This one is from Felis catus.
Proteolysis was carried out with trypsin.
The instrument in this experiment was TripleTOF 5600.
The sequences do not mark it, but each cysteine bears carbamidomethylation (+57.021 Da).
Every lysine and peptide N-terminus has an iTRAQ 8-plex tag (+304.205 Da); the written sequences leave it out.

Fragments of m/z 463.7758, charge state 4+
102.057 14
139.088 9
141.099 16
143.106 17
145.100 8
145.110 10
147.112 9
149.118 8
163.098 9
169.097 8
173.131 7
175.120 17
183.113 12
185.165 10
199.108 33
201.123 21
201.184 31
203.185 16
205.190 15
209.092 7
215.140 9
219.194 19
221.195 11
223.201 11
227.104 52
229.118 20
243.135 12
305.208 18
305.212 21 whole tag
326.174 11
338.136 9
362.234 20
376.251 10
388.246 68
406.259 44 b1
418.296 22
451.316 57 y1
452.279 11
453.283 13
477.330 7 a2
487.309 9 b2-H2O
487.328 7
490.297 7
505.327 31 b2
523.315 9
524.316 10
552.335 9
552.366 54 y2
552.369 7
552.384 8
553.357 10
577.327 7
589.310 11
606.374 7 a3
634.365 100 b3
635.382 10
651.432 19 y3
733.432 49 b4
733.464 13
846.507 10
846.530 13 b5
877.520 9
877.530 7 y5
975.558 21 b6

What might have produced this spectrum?
TVEVLEPEVTK (secure, 99%)